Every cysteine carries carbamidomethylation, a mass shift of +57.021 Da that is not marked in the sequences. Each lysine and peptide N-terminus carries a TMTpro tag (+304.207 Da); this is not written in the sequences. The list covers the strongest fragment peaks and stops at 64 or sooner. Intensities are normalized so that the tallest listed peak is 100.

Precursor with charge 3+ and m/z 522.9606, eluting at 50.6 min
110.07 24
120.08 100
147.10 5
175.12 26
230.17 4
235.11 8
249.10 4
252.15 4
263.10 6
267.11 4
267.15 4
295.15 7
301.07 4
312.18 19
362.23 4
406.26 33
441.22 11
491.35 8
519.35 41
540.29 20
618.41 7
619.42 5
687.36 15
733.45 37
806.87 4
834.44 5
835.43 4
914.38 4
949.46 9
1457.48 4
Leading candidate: TLVDFFVEHR [high, 99%]
Modified residues: only the fixed ones; Elemental formula: C67[13C]7H112N16[15N]2O19; Calculated monoisotopic mass: 1565.8527 Da; Precursor error: +4.7 ppm; Matched intensity: 87%; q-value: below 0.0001; From protein: Alpha-N-acetylneuraminate alpha-2,8-sialyltransferase ST8SIA3 (St8sia3, Q64689); Residues: 259-268; Species: Mus musculus; Stretches of unproven order: none
Fragment matches:
175.12,y1
312.18,y2
441.22,y3
540.29,y4
687.36,y5
834.44,y6
949.46,y7
406.26,b1
519.35,b2
618.41,b3
733.45,b4
295.15,y2-NH3
491.35,a2
235.11,internal DF-CO
263.10,internal DF
110.07,Imm-H
120.08,Imm-F

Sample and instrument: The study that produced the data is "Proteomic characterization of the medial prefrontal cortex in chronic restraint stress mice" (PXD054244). Sample organism: Mus musculus. Recorded for this sample: material: medial prefrontal cortex. Proteins were cut into peptides with trypsin. The data come from Orbitrap Fusion Lumos.